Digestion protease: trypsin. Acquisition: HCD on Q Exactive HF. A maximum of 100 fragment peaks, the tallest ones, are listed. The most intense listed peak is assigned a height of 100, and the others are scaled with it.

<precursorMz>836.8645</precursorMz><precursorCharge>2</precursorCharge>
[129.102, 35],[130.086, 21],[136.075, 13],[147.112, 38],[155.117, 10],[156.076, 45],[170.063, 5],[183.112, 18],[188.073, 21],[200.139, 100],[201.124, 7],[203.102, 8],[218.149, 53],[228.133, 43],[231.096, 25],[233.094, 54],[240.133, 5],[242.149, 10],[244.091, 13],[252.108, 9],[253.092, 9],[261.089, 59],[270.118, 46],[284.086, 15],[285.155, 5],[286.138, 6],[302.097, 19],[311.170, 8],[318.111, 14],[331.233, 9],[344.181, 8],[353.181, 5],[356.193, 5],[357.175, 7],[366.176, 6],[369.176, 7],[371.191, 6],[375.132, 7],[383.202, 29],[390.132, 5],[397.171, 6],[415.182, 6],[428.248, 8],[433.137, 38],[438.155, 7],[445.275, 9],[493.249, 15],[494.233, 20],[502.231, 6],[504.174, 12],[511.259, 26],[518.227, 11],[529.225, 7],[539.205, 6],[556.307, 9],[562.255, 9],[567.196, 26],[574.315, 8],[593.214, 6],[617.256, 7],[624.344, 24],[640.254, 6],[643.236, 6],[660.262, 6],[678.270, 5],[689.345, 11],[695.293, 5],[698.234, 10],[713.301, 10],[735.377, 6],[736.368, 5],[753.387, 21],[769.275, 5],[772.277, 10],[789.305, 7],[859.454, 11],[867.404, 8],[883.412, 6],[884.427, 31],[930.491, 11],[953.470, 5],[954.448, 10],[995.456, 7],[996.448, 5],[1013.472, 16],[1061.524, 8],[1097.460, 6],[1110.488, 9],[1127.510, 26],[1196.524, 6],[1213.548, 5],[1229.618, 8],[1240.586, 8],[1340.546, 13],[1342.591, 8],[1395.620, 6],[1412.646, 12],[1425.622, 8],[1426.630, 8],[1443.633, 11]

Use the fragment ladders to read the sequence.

Converting the precursor at m/z 836.8645 (2+) to neutral mass gives 1671.714 Da.

Take water plus a proton (19.018) as the start and read the y series from the C-terminus:
y1 156.076: +137.058 = H
y2 270.118: +114.042 = N
y3 383.202: +113.084 = L/I
y4 511.259: +128.057 = Q
y5 624.344: +113.085 = L/I
y6 753.387: +129.043 = E
y7 884.427: +131.040 = M
y8 1013.472: +129.045 = E
y9 1127.510: +114.038 = N
y10 1240.586: +113.076 = L/I
y12 1412.646: +172.060 = a gap that may be D + G (this step gives no order)
Remainder from the last y ion to MH+: 260.08 = a gap that may be E + M (this step gives no order)

b ions: N-terminus first, starting mass one proton (1.007):
b2 261.089: +260.082 = a gap that may be E + M (this step gives no order)
b3 318.111: +57.022 = G
b4 433.137: +115.026 = D
b6 660.262: +227.125 = a gap that may be A + R, or L/I + N, or Q + V (this step gives no order)
b7 789.305: +129.043 = E

That gives [gap 260.082]GDLNEMELQLNH; these steps do not settle the rest. Any L could be I.

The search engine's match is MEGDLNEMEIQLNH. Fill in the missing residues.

ME weighs 260.083, for the gap of 260.082.
Total: 1671.723 Da calculated, 1671.714 Da from the precursor.

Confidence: 0.99
Assigned peaks: 261.089 -> b2+, 233.094 -> a2+, 270.118 -> y2+, 156.076 -> y1+, 433.137 -> b4+, 884.427 -> y7+, 383.202 -> y3+, 1127.510 -> y9+, 511.259 -> y4+, 624.344 -> y5+, 753.387 -> y6+, 494.233 -> y4-NH3+, 302.097 -> internal-EGD, 1013.472 -> y8+, 284.086 -> internal-EGD-H2O, 493.249 -> y4-H2O+, 318.111 -> b3+, 1412.646 -> y12+, 504.174 -> internal-NEME, 772.277 -> b7-NH3+, 1110.488 -> y9-NH3+, 252.108 -> y2-H2O+, 253.092 -> y2-NH3+, 1240.586 -> y10+, 867.404 -> y7-NH3+, 789.305 -> b7+, 357.175 -> internal-LNE, 375.132 -> internal-NEM, 995.456 -> y8-H2O+, 286.138 -> internal-GDL, 643.236 -> b6-NH3+, 660.262 -> b6+, 366.176 -> y3-NH3+, 415.182 -> internal-EGDL, 1395.620 -> y12-NH3+, 735.377 -> y6-H2O+, 502.231 -> internal-MEIQ, 371.191 -> internal-EIQ, 390.132 -> internal-EME, 356.193 -> internal-QLN, 353.181 -> internal-EIQ-H2O, 996.448 -> y8-NH3+